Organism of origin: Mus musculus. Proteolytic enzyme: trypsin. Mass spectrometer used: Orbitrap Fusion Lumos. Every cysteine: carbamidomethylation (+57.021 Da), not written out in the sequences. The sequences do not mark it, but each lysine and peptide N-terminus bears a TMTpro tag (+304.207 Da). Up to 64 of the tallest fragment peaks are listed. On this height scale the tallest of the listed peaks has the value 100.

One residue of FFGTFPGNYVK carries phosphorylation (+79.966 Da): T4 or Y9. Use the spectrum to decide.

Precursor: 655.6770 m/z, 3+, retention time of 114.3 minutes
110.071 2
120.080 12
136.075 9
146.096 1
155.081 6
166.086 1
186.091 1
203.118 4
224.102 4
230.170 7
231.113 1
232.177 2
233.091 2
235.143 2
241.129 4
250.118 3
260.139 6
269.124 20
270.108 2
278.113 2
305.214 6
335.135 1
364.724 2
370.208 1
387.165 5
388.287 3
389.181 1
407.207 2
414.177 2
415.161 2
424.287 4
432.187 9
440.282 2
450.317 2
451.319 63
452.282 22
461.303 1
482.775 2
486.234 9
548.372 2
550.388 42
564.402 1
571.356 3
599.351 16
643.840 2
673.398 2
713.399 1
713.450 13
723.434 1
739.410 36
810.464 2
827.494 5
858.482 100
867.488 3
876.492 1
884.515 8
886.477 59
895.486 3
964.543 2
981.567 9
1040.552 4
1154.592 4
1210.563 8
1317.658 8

Fits T4, not Y9: y(3) at 713.450, y(5) at 884.515 and y(6) at 981.567. The peptide is FFGT(ph)FPGNYVK, with the modification on T4.

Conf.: 0.99
Explained peaks:
y(1): 451.32
b(5)-H3PO4: 886.48
y(2): 550.39
b(4)-H3PO4: 739.41
b(1): 452.28
int. PGN: 269.12
b(2): 599.35
y(3): 713.45
F immonium: 120.08
int. PGNY: 432.19
Y immonium: 136.08
y(6): 981.57
b(9)-H3PO4: 1317.66
y(5): 884.52
int. PG: 155.08
tag ion: 305.21
y(4): 827.49
a(1): 424.29
b(7)-H3PO4: 1040.55
b(8)-H3PO4: 1154.59
y(5)-NH3: 867.49
a(2): 571.36
int. NY-CO: 250.12
y(6)-NH3: 964.54
y(6)-NH3++: 482.78
y(4)-NH3: 810.46
int. NY: 278.11
int. GNY: 335.14